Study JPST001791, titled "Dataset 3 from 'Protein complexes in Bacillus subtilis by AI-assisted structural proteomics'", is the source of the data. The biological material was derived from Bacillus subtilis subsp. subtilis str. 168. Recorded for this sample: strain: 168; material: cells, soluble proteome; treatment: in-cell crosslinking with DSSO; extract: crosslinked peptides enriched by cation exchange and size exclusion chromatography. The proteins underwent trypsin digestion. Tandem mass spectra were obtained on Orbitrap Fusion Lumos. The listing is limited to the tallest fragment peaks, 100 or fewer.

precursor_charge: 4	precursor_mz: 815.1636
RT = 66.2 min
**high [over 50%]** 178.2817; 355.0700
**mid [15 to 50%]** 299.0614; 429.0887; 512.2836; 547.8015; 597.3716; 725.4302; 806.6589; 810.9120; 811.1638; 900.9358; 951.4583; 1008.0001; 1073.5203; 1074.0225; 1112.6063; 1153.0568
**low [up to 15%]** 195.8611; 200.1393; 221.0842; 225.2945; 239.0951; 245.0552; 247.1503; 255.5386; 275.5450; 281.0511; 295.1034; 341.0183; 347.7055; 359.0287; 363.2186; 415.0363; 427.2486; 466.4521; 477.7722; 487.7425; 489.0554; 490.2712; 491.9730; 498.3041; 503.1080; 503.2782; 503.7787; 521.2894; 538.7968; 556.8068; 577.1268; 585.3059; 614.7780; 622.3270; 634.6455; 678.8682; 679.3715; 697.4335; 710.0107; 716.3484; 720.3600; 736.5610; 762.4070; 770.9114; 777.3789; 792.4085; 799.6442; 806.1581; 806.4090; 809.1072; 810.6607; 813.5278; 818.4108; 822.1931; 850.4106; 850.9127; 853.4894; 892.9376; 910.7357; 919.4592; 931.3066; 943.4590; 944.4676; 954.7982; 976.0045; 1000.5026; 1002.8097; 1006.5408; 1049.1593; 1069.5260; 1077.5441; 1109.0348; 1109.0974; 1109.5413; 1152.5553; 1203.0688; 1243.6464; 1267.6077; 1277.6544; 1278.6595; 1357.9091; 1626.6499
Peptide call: RLVEVQQTSAMLTTFNEVDM[+15.9949]TAVM[+15.9949]NLRK
Conf.: highly likely
Mods: oxidation on M20 and oxidation on M24
Calculated mass: 3256.6254 Da
Precursor error: -0.0 ppm
Cleavages seen: 11 of 27
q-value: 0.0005
Observed mass: 3256.625 Da
Order not fixed by the main ion series: R1-E4, F15-K28
Ions assigned:
200.1393 y(3)-NH3++
363.2186 b(6)++
427.2486 b(7)++
477.7722 b(8)++
498.3041 b(4)
512.2836 b(9)-H2O++
521.2894 b(9)++
547.8015 b(10)-H2O++
556.8068 b(10)++
597.3716 b(5)
622.3270 b(11)++
634.6455 y(16)+++
678.8682 b(12)++
679.3715 b(12)++ 13C
697.4335 a(6)
725.4302 b(6)
770.9114 b(14)-H2O++
810.6607 precursor-H2O++++
810.9120 precursor-NH3++++
811.1638 precursor-NH3++++ 13C
818.4108 y(14)-CH4SO++
850.4106 y(14)++
850.9127 y(14)++ 13C
853.4894 b(7)
900.9358 y(15)++
919.4592 y(16)-CH4SO++
951.4583 y(16)++
976.0045 y(17)-CH4SO++
1008.0001 y(17)++
1073.5203 y(18)++
1074.0225 y(18)++ 13C
1109.0348 y(19)++
1109.5413 y(19)++ 13C
1112.6063 b(10)
1152.5553 y(20)++
1203.0688 y(21)++
1243.6464 b(11)